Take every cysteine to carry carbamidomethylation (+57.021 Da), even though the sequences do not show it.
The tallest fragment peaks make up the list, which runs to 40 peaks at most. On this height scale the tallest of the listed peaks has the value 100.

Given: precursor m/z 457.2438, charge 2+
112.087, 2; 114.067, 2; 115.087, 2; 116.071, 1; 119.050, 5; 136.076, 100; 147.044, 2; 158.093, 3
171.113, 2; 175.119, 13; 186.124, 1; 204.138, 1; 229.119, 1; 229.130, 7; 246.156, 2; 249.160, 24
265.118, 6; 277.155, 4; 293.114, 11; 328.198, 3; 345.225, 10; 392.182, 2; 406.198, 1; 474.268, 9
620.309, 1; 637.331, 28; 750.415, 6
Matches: {"YLYEVAR": "99%"}
Theoretical neutral mass: 912.4705 Da | Mass error: +2.8 ppm
Matched peaks: 112.087 [immonium R-NH3] | 136.076 [immonium Y] | 158.093 [y1-NH3] | 171.113 [int(VA)] | 175.119 [y1] | 229.119 [int(EV)] | 229.130 [y2-NH3] | 246.156 [y2] | 249.160 [a2] | 265.118 [int(YE-CO)] | 277.155 [b2] | 293.114 [int(YE)] | 328.198 [y3-NH3] | 345.225 [y3] | 392.182 [int(YEV)] | 406.198 [int(LYE)] | 474.268 [y4] | 620.309 [y5-NH3] | 637.331 [y5] | 750.415 [y6]

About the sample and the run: The sample was prepared from Equus caballus. Sample details: material: synovial fluid; extract: native (no depletion). Proteins were cut into peptides with trypsin. Instrument of acquisition: Q Exactive.